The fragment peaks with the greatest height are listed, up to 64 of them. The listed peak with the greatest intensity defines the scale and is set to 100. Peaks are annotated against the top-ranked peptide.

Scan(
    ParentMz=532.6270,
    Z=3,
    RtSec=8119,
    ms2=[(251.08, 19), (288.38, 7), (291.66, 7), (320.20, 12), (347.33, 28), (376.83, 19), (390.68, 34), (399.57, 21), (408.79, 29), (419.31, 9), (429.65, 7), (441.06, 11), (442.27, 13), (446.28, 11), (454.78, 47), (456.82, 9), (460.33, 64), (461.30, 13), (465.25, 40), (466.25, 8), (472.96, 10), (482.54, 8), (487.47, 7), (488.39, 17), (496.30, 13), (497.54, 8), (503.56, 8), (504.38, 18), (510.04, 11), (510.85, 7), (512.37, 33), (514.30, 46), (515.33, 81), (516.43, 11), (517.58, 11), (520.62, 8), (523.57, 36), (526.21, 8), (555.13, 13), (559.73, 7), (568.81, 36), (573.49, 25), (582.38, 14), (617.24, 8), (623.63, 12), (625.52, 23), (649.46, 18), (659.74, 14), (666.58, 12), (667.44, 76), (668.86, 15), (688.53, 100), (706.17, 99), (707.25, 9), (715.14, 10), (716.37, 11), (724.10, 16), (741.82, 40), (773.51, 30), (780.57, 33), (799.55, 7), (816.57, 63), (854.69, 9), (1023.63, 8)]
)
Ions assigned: 347.33 [y3] | 460.33 [y4] | 573.49 [y5] | 688.53 [y6] | 816.57 [y7] | 408.79 [y7++] | 465.25 [y8++] | 667.44 [b6] | 780.57 [b7] | 390.68 [b7++] | 454.78 [b8++] | 1023.63 [b9] | 512.37 [b9++] | 568.81 [b10++] | 625.52 [b11++] | 668.86 [b12++] | 799.55 [y7-NH3] | 649.46 [b6-H2O] | 503.56 [b9-H2O++] | 461.30 [y4 M+1]
Best candidate: DLHDSVLQDLISLK
Reliability: 99%
Elemental formula: C70H118N18O24
Theoretical neutral mass: 1594.8566 Da
Precursor mass error: +1.6 ppm
Matched intensity: 48%
From protein: Sensor histidine kinase ComP (comP, Q99027)
Location: 574-587
Species: Bacillus subtilis
Stretches of unproven order: D1-V6, L13-K14

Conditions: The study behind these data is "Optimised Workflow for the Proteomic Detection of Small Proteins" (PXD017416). This one is from Bacillus subtilis subsp. subtilis str. 168. Sample conditions: strain: 168 trp+; material: cells; extract: trypsin digest; method: LTQ Orbitrap Elite, CID. Protease used: trypsin. The experiment used CID for fragmentation. Fragments were measured at unit resolution, so match them within 0.5 m/z.